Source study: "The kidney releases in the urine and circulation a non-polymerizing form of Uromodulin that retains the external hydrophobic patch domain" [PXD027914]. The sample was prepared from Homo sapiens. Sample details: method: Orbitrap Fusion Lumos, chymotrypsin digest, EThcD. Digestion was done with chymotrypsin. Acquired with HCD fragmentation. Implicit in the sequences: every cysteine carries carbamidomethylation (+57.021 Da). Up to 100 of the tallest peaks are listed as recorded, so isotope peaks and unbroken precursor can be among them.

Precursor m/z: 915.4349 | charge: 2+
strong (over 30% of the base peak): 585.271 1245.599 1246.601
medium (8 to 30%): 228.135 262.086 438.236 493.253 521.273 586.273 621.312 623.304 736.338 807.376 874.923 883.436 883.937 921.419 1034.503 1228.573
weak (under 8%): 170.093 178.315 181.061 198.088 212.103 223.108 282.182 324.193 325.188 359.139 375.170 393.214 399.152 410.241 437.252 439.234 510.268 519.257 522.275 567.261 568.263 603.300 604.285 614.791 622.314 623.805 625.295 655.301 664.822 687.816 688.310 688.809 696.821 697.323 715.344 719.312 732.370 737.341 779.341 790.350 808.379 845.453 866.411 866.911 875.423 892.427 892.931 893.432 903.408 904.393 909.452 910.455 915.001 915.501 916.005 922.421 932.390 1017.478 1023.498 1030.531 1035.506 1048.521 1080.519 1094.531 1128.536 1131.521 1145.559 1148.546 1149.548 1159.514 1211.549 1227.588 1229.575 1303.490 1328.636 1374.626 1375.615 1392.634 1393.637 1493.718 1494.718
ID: (pyro)-QVLNM(ox)PNLNADQRNGF (0.99)
Chemical formula: C77H120N24O26S
Calculated monoisotopic mass: 1828.8526 Da
Intensity explained: 88%
Cleavages seen: 12 of 15
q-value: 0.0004
Protein's organism: Staphylococcus aureus
Measured neutral mass: 1828.855 Da
Peak labels: 223.11 y2, 493.25 y4, 621.31 y5, 736.34 y6, 807.38 y7, 921.42 y8, 1034.50 y9, 1148.55 y10, 1245.60 y11, 623.30 y11++, 1392.63 y12, 696.82 y12++, 324.19 b3, 438.24 b4, 585.27 b5, 909.45 b8, 1023.50 b9, 1094.53 b10, 1493.72 b13, 604.29 y5-NH3, 719.31 y6-NH3, 790.35 y7-NH3, 903.41 y8-H2O, 904.39 y8-NH3, 1017.48 y9-NH3, 1131.52 y10-NH3, 1227.59 y11-H2O, 1228.57 y11-NH3, 614.79 y11-NH3++, 1328.64 y12-CH4SO, 1374.63 y12-H2O, 1375.62 y12-NH3, 664.82 y12-CH4SO++, 687.82 y12-H2O++, 688.31 y12-NH3++, 521.27 b5-CH4SO, 567.26 b5-H2O, 732.37 b7-CH4SO, 779.34 b7-NH3, 845.45 b8-CH4SO, 892.43 b8-NH3, 1030.53 b10-CH4SO, 1145.56 b11-CH4SO, 410.24 a4, 883.44 p-CH4SO++, 212.10 internal PN, 228.14 internal LN, 262.09 internal NM(ox), 325.19 internal PNL, 359.14 internal NM(ox)P, 375.17 internal LNM(ox), 439.23 internal PNLN, 510.27 internal PNLNA, 625.30 internal PNLNAD, 522.28 b5-CH4SO iso1, 568.26 b5-H2O iso1, 586.27 b5 iso1, 622.31 y5 iso1, 623.81 y11++ iso1, 688.81 y12-NH3++ iso1, 697.32 y12++ iso1, 737.34 y6 iso1, 808.38 y7 iso1, 883.94 p-CH4SO++ iso1, 893.43 b8-NH3 iso1, 910.46 b8 iso1, 922.42 y8 iso1, 1035.51 y9 iso1, 1149.55 y10 iso1, 1229.58 y11-NH3 iso1, 1246.60 y11 iso1, 1393.64 y12 iso1, 1494.72 b13 iso1